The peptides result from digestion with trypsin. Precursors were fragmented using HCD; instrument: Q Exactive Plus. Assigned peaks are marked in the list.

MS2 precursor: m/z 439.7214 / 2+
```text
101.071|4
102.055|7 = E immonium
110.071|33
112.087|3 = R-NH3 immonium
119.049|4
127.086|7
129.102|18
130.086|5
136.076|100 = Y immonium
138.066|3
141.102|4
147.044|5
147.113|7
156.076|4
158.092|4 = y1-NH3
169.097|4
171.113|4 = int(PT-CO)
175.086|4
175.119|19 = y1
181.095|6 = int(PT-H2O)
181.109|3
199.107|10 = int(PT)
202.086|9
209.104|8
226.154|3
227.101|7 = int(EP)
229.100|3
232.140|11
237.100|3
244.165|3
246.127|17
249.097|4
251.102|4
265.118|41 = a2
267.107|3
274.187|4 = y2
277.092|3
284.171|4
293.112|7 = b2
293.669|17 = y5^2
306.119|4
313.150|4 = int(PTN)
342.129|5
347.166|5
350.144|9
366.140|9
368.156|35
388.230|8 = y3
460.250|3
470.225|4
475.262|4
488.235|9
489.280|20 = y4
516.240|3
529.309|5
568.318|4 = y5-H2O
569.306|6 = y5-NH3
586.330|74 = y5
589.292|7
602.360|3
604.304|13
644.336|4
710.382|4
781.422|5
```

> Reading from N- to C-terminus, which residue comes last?
Arginine, symbol R.

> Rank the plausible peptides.
YEPTNVR (very strong, 99%)

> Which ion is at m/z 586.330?
The ion y5 gives the peak at m/z 586.330; it corresponds to the last 5 residues (PTNVR), charge 1+.

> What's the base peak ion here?
Ion Y immonium is the peak at m/z 136.076: the immonium ion of tyrosine.